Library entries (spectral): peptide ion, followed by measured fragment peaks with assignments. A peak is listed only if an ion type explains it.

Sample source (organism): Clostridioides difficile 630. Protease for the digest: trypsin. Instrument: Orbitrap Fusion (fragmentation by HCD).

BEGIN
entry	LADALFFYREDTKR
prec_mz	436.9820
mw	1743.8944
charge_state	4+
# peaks
631.320 ... 100 "y9++"
557.787 ... 52 "y8++"
175.119 ... 52 "y1"
688.361 ... 38 "y10++ M+1"
157.133 ... 35 "a2"
687.862 ... 33 "y10++"
187.071 ... 32 "internal-AD"
404.261 ... 32 "y3"
159.076 ... 29 "internal-AD-CO"
723.380 ... 25 "y11++"
258.108 ... 21 "internal-ADA"
484.251 ... 21 "y7++"
300.155 ... 20 "b3"
780.900 ... 17 "y12++"
202.635 ... 13 "y3++"
950.467 ... 12 "y7-NH3"
622.807 ... 12 "y9-NH3++"
185.128 ... 9 "b2"
787.402 ... 8 "y6-NH3"
233.164 ... 8 "internal-LF-CO"
549.274 ... 8 "y8-NH3++"
648.327 ... 7 "y5"
371.192 ... 7 "b4"
303.211 ... 7 "y2"
1097.538 ... 7 "y8-NH3"
519.287 ... 6 "y4"
261.159 ... 6 "internal-LF"
679.851 ... 6 "y10-NH3++ M+1"
679.354 ... 6 "y10-NH3++"
343.196 ... 5 "a4"
564.244 ... 4 "internal-YRED"
387.234 ... 4 "y3-NH3"
END
Chance of being right: 0.99